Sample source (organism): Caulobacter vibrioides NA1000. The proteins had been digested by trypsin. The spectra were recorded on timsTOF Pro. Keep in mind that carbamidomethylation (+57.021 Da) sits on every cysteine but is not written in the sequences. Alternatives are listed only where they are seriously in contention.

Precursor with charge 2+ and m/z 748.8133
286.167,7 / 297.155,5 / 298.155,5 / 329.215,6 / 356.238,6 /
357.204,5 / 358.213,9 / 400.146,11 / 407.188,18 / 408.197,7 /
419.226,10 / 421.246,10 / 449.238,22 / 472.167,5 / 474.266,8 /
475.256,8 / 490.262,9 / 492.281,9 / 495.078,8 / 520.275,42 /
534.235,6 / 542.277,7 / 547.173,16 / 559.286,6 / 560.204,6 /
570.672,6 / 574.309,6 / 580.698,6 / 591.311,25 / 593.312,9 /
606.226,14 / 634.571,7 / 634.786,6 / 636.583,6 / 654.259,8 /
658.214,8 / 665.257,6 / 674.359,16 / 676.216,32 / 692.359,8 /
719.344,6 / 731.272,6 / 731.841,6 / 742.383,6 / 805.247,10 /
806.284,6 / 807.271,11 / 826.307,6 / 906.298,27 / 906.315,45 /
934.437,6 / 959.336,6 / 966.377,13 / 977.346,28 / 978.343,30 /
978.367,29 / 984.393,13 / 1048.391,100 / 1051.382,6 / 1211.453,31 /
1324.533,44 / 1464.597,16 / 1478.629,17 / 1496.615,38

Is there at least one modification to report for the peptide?
Yes. To be listed: oxidation on M10.

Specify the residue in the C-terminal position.
The residue is glutamate (E).

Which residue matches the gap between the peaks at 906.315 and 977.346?
The gap equals 71.031 and corresponds to alanine (A), which has a residue mass of 71.037.

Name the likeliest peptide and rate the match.
TALYAATEEM(ox)HDE
Confidence: almost certain

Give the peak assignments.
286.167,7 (none) / 297.155,5 (none) / 298.155,5 (none) / 329.215,6 (none) / 356.238,6 (none) /
357.204,5 (none) / 358.213,9 (none) / 400.146,11 (y3) / 407.188,18 (int. YAAT) / 408.197,7 (none) /
419.226,10 (int. ALYA) / 421.246,10 (a4) / 449.238,22 (b4) / 472.167,5 (none) / 474.266,8 (none) /
475.256,8 (none) / 490.262,9 (none) / 492.281,9 (a5) / 495.078,8 (none) / 520.275,42 (b5) /
534.235,6 (none) / 542.277,7 (none) / 547.173,16 (y4) / 559.286,6 (none) / 560.204,6 (none) /
570.672,6 (none) / 574.309,6 (none) / 580.698,6 (none) / 591.311,25 (b6) / 593.312,9 (none) /
606.226,14 (y10^2) / 634.571,7 (none) / 634.786,6 (none) / 636.583,6 (none) / 654.259,8 (none) /
658.214,8 (y5-H2O) / 665.257,6 (none) / 674.359,16 (b7-H2O) / 676.216,32 (y5) / 692.359,8 (b7) /
719.344,6 (none) / 731.272,6 (none) / 731.841,6 (none) / 742.383,6 (none) / 805.247,10 (none) /
806.284,6 (none) / 807.271,11 (none) / 826.307,6 (none) / 906.298,27 (none) / 906.315,45 (y7) /
934.437,6 (none) / 959.336,6 (y8-H2O) / 966.377,13 (none) / 977.346,28 (y8) / 978.343,30 (y8 iso1) /
978.367,29 (none) / 984.393,13 (y9-CH4SO) / 1048.391,100 (y9) / 1051.382,6 (none) / 1211.453,31 (y10) /
1324.533,44 (y11) / 1464.597,16 (none) / 1478.629,17 (none) / 1496.615,38 (p)

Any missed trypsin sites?
No missed sites.